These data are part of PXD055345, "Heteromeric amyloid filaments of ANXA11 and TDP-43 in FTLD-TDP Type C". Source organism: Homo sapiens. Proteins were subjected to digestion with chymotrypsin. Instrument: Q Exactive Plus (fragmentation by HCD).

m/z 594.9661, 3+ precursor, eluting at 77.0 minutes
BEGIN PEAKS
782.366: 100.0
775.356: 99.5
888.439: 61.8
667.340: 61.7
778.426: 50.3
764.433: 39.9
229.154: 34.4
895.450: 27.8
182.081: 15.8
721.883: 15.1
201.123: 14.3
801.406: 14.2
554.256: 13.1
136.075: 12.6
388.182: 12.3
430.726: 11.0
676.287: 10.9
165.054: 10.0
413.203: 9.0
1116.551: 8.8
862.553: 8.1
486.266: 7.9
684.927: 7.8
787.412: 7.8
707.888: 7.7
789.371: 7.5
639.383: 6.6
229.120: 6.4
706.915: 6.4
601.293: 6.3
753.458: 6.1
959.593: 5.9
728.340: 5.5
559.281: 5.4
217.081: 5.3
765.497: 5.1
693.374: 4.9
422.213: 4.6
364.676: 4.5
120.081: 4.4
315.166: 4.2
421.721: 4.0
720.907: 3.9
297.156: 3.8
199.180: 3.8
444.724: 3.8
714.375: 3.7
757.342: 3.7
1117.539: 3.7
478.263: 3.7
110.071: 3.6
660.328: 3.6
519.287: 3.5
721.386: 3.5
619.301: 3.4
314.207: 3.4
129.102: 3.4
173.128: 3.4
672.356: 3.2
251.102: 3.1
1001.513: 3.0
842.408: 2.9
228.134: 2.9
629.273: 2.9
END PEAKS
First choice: VSRSETDLLDIRSEY - very strong, 99%
PTMs: none
Formula: C75H123N21O29
Cleavages seen: 10 of 14
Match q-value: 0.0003
Source protein: Annexin A11 (ANXA11, P50995)
Location: 459-473
Protein's organism: Homo sapiens
Precursor neutral mass: 1781.876 Da
Residues whose order the peaks leave open: S2-E5, S13-E14
Ion assignments: 136.08 [imm. Y]; 182.08 [y1]; 201.12 [internal DL-CO]; 217.08 [internal SE]; 229.12 [internal DL]; 388.18 [b7 2+]; 444.72 [b8 2+]; 486.27 [internal IRSE]; 554.26 [y4]; 559.28 [b5]; 660.33 [b6]; 667.34 [y5]; 693.37 [b12 2+]; 757.34 [b7-H2O]; 775.36 [b7]; 782.37 [y6]; 801.41 [b14 2+]; 842.41 [y14 2+]; 888.44 [b8]; 895.45 [y7]; 1116.55 [b10]